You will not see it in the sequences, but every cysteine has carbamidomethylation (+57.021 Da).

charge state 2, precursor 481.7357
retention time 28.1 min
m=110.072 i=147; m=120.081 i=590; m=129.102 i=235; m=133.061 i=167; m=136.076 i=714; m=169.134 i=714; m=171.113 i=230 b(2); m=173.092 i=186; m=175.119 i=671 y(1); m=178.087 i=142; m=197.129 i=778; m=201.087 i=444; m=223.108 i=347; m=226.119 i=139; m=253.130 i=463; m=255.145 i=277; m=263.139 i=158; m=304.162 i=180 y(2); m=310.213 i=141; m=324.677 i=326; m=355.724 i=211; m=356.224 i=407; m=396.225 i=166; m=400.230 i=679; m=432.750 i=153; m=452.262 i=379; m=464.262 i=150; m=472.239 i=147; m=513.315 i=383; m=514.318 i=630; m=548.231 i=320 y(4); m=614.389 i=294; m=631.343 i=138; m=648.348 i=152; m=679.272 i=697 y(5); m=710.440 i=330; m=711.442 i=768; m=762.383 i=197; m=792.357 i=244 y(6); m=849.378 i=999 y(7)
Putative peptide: IGIMDEER (secure)
Molecular formula: C39H67N11O15S; Theoretical neutral mass: 961.4539 Da; Matched intensity: 23%; Cleavages seen: 6 of 7; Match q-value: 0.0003; Observed mass: 961.457 Da

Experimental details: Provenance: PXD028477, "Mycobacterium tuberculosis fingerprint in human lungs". Species in the dataset: Homo sapiens and Mycobacterium tuberculosis H37Rv. Sample conditions: material: exhaled breath condensate; extract: total protein, trypsin digest. For digestion, trypsin was used. Acquisition instrument: Q Exactive HF-X.